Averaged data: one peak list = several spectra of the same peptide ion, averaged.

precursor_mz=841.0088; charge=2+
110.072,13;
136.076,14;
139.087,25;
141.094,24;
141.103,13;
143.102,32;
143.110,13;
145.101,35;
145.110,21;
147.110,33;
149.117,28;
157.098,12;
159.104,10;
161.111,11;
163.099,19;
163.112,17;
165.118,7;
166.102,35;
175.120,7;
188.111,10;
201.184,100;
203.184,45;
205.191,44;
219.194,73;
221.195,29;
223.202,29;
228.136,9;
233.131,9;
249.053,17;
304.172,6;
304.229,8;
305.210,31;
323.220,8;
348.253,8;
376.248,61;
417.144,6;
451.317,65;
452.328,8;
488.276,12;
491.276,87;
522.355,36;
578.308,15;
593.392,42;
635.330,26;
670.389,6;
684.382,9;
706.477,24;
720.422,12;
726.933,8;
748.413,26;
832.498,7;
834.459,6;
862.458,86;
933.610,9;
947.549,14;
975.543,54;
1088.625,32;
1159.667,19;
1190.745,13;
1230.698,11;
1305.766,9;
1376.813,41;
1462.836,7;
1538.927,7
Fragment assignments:
* 451.32 = y1
* 522.36 = y2
* 593.39 = y3
* 706.48 = y4
* 933.61 = y6
* 1190.75 = y9
* 1305.77 = y10
* 376.25 = b1
* 491.28 = b2
* 578.31 = b3
* 635.33 = b4
* 748.41 = b5
* 862.46 = b6
* 975.54 = b7
* 1088.63 = b8
* 1159.67 = b9
* 1230.70 = b10
* 348.25 = a1
* 720.42 = a5
* 834.46 = a6
* 947.55 = a7
* 832.50 = precursor-NH3 2+
* 228.14 = internal LN
* 305.21 = tag ion
Likeliest peptide: [iTRAQ8plex]-ADSGLNIIAAK[iTRAQ8plex], probability 99%
Monoisotopic mass: 1680.0031 Da; Bond coverage: 10 of 10; Taxon: Escherichia coli

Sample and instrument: The specimen is from Escherichia coli. The peptide ions were fragmented by HCD.